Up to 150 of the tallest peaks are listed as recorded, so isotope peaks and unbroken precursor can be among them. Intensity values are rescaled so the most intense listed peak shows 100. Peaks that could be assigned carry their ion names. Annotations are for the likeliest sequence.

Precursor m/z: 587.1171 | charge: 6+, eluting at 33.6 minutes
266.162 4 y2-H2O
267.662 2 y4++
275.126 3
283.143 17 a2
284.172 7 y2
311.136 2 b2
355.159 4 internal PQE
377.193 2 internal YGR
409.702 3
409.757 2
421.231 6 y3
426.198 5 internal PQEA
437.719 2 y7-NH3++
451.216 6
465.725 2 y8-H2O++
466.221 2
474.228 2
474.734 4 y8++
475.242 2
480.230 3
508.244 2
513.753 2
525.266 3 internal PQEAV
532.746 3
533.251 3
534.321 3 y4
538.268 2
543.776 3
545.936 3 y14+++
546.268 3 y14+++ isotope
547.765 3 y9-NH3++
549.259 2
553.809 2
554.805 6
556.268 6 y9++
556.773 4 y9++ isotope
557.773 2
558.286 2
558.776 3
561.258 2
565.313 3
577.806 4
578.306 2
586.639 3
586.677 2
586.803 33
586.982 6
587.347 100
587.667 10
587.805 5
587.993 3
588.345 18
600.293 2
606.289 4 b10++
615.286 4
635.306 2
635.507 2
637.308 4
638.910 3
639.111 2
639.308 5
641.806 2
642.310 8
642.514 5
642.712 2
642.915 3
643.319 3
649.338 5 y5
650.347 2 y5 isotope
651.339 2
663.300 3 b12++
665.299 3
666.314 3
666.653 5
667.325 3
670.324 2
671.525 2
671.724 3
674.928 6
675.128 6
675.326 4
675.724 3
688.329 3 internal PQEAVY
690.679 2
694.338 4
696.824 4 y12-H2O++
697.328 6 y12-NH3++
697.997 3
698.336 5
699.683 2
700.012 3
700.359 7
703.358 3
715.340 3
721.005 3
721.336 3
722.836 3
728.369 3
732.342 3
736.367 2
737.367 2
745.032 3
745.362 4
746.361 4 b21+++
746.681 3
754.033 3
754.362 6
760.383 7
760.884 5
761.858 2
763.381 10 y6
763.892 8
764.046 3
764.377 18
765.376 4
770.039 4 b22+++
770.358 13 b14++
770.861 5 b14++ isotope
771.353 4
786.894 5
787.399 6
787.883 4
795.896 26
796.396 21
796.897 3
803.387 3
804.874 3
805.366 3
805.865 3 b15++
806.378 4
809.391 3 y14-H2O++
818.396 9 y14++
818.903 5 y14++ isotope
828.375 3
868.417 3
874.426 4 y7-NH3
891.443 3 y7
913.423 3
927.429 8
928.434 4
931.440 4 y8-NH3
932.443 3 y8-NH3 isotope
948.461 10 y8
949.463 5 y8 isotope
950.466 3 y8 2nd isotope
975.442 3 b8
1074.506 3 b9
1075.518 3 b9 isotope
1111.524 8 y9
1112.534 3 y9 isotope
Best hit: FYGRNSSYVHGGVDASGKPQEAVYGQNDIHHK
Estimated confidence: 0.99
Chemical formula: C154H225N47O49
Theoretical neutral mass: 3516.6559 Da
Taxon: Mus musculus
Measured neutral mass: 3516.659 Da
Order taken from the database: F1-Y2, G3-Y8, V13-D14, S16-K18, P19-E21, H31-K32

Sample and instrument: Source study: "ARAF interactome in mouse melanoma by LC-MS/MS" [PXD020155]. Origin (species): Mus musculus. Sample details: strain: NRAS-mutated mouse melanoma cells; material: cultured melanoma cells; medium: HAM F-12 with 10% fetal bovine serum; extract: anti-ARAF immunoprecipitation, on-bead tryptic digest. For digestion, trypsin was used. Spectra were acquired by HCD fragmentation; the instrument was Q Exactive HF-X.